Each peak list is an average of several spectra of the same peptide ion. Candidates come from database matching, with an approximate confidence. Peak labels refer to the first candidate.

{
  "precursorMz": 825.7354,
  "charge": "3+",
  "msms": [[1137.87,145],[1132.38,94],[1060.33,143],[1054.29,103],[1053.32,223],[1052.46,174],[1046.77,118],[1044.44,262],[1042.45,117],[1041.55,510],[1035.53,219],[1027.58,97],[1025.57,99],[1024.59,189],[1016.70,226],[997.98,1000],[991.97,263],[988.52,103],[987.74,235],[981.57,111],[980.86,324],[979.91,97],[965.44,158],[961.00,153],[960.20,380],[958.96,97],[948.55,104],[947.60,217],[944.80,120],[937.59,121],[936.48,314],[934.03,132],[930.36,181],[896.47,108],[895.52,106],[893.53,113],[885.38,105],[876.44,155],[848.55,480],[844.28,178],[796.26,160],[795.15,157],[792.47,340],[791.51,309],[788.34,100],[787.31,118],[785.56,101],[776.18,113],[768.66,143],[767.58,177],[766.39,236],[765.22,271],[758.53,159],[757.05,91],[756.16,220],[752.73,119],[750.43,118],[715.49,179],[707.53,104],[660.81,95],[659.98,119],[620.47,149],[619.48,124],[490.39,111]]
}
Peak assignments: y7 = 791.51, y8 +G = 848.55, y9 +V = 947.60, y10 +V = 1046.77, y14^2 = 752.73, y18^2 = 958.96, y19^2 +G = 987.74, b13^2 = 715.49, b19^2 = 1016.70, y9 13C = 948.55
Candidate peptides:
1) GS[Phospho]NYGNIDARSDVVVGSIFSPIK 50%
2) GSNY[Phospho]GNIDARSDVVVGSIFSPIK 35%
3) GSNYGNIDARS[Phospho]DVVVGSIFSPIK 10%
These differ only in where the modification sits.

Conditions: Taxonomy: Plasmodium falciparum. The technique used to fragment the peptides was CID. Fragment m/z values are accurate only to about 0.5.